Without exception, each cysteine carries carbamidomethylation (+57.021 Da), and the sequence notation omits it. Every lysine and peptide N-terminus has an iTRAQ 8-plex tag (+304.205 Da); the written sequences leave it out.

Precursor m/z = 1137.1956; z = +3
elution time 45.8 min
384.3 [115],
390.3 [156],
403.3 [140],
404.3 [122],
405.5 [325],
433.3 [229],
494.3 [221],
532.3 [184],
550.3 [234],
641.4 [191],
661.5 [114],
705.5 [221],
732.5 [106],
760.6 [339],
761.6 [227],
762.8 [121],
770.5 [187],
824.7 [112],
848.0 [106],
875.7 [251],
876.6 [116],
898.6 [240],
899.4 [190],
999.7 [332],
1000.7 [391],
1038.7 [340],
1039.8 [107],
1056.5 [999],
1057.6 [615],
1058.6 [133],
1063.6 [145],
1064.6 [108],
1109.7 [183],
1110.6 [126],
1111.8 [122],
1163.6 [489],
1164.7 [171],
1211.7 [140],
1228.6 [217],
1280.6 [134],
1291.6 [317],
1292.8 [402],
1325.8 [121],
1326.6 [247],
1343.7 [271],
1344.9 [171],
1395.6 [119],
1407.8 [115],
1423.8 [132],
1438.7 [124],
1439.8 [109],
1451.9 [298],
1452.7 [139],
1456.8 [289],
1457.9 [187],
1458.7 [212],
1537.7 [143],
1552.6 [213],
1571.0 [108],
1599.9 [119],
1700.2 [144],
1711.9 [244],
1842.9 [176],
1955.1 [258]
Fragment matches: 494.3 -> y4; 641.4 -> y5 +F; 898.6 -> y7 +EQ; 999.7 -> y8 +T; 1056.5 -> y9 +G; 1228.6 -> y11 +TA; 1343.7 -> y12 +D; 1456.8 -> y13 +L; 1325.8 -> y22(2+); 433.3 -> b1 +Q; 532.3 -> b2 +V; 661.5 -> b3 +E; 760.6 -> b4 +V; 875.7 -> b5 +D; 1163.6 -> b7 +CQ; 1291.6 -> b8 +Q; 1451.9 -> b9 +C; 1711.9 -> b11 +M[Oxidation]L; 1458.7 -> b22(2+); 1109.7 -> y10-18; 1211.7 -> y11-17; 1326.6 -> y12-17; 1438.7 -> y13-18; 405.5 -> a1; 1423.8 -> a9; 876.6 -> b5 13C; 1057.6 -> y9 13C; 1164.7 -> b7 13C; 1344.9 -> y12 13C; 1452.7 -> b9 13C; 1457.9 -> y13 13C
Ranking:
1) QVEVDCQQCM[Oxidation]LEILDTAGTEQFTAM[Oxidation]R [high, 99%]
Modifications: oxidation on M10 and oxidation on M25; Chemical formula: C133[13C]7H229N38[15N]O51S4; Calculated mass: 3408.5613 Da; Precursor error: +1.1 ppm; Share of listed intensity explained: 59%; Bonds covered: 17 of 25; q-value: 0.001; Precursor neutral mass: 3408.565 Da; Residues whose order the peaks leave open: C6-Q7, M10-L11, E12-I13, T16-A17, E20-Q21, T23-R26

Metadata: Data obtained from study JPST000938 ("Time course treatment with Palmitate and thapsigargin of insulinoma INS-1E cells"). Organism: Rattus rattus. The sample: material: INS-1E insulinoma cells; strain: INS-1E. The protein sample was treated with trypsin for digestion. Fragmentation by CID; spectra measured on LTQ Orbitrap Velos. Fragment m/z values are accurate only to about 0.5.